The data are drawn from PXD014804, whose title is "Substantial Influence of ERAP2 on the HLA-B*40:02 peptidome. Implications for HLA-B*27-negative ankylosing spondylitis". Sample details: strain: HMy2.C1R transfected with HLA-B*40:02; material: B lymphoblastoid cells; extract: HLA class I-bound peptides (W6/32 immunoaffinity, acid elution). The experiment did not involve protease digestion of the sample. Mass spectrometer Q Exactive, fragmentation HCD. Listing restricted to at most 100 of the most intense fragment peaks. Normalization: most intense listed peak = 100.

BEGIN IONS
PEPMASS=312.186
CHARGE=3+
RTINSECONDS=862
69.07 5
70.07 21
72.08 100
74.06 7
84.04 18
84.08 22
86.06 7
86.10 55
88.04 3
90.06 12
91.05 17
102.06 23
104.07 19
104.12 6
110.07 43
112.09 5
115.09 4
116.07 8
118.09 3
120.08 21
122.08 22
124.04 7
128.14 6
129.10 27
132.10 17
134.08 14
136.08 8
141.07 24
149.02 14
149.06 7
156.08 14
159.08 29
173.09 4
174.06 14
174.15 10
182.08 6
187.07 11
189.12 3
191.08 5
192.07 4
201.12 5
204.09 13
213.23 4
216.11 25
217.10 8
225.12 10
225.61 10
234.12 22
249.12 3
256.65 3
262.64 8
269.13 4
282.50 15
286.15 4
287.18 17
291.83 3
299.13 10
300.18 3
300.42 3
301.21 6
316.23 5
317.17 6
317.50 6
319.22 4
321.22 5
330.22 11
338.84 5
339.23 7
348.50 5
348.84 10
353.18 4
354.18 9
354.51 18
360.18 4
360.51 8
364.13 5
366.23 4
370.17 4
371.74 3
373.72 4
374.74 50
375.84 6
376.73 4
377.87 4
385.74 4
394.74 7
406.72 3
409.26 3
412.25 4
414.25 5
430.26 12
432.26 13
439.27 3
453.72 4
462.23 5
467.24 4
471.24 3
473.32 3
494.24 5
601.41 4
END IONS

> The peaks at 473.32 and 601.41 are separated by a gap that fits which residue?
The difference is 128.09, which corresponds to lysine (K), residue mass 128.09.

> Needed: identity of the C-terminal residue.
Alanine, i.e. A.

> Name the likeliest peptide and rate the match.
GEFKRKVA
Match probability: 99%
Runners-up: none in contention

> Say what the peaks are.
immonium V = 72.08 | immonium E-H2O = 84.04 | immonium K-NH3 = 84.08 | y1 = 90.06 | immonium E = 102.06 | immonium R-NH3 = 112.09 | immonium F = 120.08 | a2 = 159.08 | b2 = 187.07 | y2 = 189.12 | y5²⁺ = 301.21 | y6-NH3²⁺ = 366.23 | b6²⁺ = 373.72 | y6²⁺ = 374.74 | b7-H2O²⁺ = 414.25 | y7-H2O²⁺ = 430.26 | y7²⁺ = 439.27 | b4 = 462.23 | y4 = 473.32 | y5 = 601.41

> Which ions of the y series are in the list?
y1, y2, y4, y5, y6 and y7.

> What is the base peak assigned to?
The ion immonium V accounts for m/z 72.08: the immonium ion of valine.

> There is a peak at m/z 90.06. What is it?
Assignment for m/z 90.06: y1, i.e. the last residue (A), charge 1+.